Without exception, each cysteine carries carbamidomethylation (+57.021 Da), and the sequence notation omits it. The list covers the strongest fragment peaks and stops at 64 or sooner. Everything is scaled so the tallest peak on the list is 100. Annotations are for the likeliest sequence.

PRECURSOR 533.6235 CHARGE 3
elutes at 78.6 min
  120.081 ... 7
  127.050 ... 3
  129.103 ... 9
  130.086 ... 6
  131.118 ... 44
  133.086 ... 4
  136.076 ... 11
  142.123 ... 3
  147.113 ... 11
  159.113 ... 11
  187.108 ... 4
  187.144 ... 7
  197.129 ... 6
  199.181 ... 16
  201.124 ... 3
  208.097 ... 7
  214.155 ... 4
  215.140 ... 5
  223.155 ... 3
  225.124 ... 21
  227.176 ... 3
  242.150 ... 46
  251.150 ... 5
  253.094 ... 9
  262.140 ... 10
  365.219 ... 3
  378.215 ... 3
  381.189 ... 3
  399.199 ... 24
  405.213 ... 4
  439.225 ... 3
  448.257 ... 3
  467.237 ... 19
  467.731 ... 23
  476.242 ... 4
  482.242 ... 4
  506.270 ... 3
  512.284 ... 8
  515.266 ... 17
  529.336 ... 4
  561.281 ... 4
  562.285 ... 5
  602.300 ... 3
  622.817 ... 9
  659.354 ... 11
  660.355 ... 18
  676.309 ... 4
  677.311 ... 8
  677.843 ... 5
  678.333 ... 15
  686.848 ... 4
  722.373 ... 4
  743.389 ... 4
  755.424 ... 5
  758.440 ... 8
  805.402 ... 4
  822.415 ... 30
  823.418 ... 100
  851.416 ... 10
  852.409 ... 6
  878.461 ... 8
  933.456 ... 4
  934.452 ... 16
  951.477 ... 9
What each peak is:
120.081  imm F
129.103  y1-H2O
130.086  y1-NH3
147.113  y1
199.181  a2
227.176  b2
448.257  y8++
529.336  y5-H2O
622.817  y11++
677.843  y12-H2O++
678.333  y12-NH3++
686.848  y12++
743.389  y13++
758.440  y7
823.418  b7-H2O
Call: LLQSFDHPNVSTIK
Confidence: 0.90
Calculated mass: 1597.8464 Da | Protein: CTD kinase subunit alpha (CTK1, Q03957) | Position in protein: 233-246 | Taxon: Saccharomyces cerevisiae | Neutral mass: 1597.849 Da | Order not fixed by the main ion series: S4-D6, P8-I13

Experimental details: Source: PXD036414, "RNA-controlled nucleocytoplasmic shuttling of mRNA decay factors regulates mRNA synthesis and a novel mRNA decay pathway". organism=Saccharomyces cerevisiae. Recorded for this sample: treatment: anti-FLAG pull-down (bait Xrn1-FLAG); extract: SDS-PAGE in-gel tryptic digest. The digesting enzyme was trypsin. The measurements used Q Exactive as the mass spectrometer and HCD for fragmentation.